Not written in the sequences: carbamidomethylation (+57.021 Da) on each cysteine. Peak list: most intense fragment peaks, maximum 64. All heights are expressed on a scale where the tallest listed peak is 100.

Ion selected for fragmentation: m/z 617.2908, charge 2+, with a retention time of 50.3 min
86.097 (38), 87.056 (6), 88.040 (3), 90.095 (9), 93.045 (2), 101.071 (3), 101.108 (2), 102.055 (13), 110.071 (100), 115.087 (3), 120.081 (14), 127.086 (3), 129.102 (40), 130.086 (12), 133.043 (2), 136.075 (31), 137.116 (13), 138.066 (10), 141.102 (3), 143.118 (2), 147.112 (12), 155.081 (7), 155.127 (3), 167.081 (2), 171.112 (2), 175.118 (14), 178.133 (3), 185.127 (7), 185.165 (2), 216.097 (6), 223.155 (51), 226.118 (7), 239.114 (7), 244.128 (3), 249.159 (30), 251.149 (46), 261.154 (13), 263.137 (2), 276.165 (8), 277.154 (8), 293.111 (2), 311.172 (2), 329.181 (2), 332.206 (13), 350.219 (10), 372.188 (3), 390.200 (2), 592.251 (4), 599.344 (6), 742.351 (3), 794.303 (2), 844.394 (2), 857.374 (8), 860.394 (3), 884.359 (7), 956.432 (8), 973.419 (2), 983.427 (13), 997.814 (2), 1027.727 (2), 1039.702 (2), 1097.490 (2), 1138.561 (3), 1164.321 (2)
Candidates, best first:
- HLVYESDQ[Deamidated]NK (confidence 99%)
Mods: deamidation on Q8 | Theoretical neutral mass: 1232.5673 Da | Share of listed intensity explained: 66% | Bonds covered: 6 of 9 | Protein: Calumenin (CALU, O43852) | Location: 272-281 | Organism: Homo sapiens | Measured neutral mass: 1232.567 Da
Fragment annotation:
y1 147.112
y2 261.154
y3 390.200
y5 592.251
y7 884.359
y8 983.427
b2 251.149
b3 350.219
b8 973.419
y1-H2O 129.102
y1-NH3 130.086
y2-NH3 244.128
y3-H2O 372.188
b3-H2O 332.206
a2 223.155
internal-VY 263.137
internal-YE 293.111
immonium L/I 86.097
immonium N 87.056
immonium D 88.040
immonium K 101.108
immonium E 102.055
immonium H 110.071
immonium Y 136.075

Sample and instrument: Organism(s): Homo sapiens. Sample details: material: eutopic endometrial stromal cells; clinical group: control (no endometriosis); method: SILAC spike-in standard, Q Exactive LC-MS/MS. Enzyme used for proteolysis: trypsin. Method used for fragmentation: HCD.